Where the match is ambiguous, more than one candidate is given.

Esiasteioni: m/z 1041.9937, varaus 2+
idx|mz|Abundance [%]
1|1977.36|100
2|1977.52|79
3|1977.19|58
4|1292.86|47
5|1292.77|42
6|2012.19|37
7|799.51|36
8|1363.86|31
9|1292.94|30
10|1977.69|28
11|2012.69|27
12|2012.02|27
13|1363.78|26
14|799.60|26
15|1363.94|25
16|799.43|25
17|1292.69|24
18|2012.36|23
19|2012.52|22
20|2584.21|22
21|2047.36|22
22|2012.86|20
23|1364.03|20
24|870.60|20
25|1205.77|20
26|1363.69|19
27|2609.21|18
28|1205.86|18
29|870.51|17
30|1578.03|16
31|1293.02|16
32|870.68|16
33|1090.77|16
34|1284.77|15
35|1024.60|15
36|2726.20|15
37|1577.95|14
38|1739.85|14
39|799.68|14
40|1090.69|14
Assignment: DNYLTLASDGYASYIGGFR
Conf.: 90%
Could also be: none
PTMs: none | Formula: C94H135N23O31 | Precursor mass error: +1.6 ppm | Intensity explained: 19% | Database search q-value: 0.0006 | From protein: nicotinate phosphoribosyltransferase (TS59_0752, A0AAE2EIG0) | Precursor neutral mass: 2081.973 Da | Cleavage: one end was not made by the enzyme
Annotation:
799.51	y7
870.60	y8
1090.77	y10
1205.77	y11
1292.86	y12
1363.86	y13
1578.03	y15
1284.77	b12

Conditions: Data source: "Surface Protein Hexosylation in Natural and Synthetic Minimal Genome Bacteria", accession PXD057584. Organisms in this study: Mycoplasmoides genitalium G37 and Mycoplasma mycoides subsp. capri str. GM12. Sample details: strain: JCVI-Syn3A; material: membrane-enriched cell fraction; genotype: synthetic minimal genome; medium: SP4 medium with 3 mg/mL maltose; time: stationary phase; extract: trypsin/Lys-C digest, C18 cleanup. Protein cleavage by trypsin. Mass spectrometer: LTQ Orbitrap Velos Pro. MS2 resolution: low (0.5 m/z tolerance).